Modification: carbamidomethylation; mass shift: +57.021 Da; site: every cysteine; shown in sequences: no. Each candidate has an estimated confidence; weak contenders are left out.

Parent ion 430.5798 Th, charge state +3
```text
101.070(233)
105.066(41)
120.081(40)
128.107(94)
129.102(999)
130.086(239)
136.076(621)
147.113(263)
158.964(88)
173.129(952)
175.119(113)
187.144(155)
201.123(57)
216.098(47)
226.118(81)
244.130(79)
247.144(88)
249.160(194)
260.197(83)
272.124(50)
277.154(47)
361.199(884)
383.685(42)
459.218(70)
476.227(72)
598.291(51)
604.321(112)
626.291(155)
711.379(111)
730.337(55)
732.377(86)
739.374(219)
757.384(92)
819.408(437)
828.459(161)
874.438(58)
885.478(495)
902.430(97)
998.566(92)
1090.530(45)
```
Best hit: KYLGPARDELK (confidence 99%)
Modified residues: none | Molecular formula: C58H96N16O17 | Share of listed intensity explained: 38% | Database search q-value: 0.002 | From protein: Class II fructose-1,6-bisphosphate aldolase (fba, A0A0B7GVL6) | Neutral mass: 1288.718 Da | Order taken from the database: K1-Y2, P5-E9
Marked peaks: {"y1-H2O": 129.102, "y1-NH3": 130.086, "Y immonium": 136.076, "y1": 147.113, "int(GPA)": 226.118, "y2": 260.197, "y7": 828.459, "y8": 885.478, "y9": 998.566}
Another precursor seems to contribute: TVDGVSQKDWR, charge 3, m/z 430.89; its peaks: y1 175.119, b2 201.123, y2 361.199, y3 476.227, y4 604.321, y5 732.377, y6 819.408, y9 1090.530

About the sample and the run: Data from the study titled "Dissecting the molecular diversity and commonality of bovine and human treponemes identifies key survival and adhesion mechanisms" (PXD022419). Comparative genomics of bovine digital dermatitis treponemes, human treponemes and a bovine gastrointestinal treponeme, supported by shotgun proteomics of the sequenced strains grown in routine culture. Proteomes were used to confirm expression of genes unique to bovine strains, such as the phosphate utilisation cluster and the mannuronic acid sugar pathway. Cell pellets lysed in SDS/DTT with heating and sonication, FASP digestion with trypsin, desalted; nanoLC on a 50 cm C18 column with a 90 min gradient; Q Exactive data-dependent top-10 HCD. Recorded for this sample: material: cell pellet. Proteolysis was carried out with trypsin. Instrument of acquisition: Q Exactive.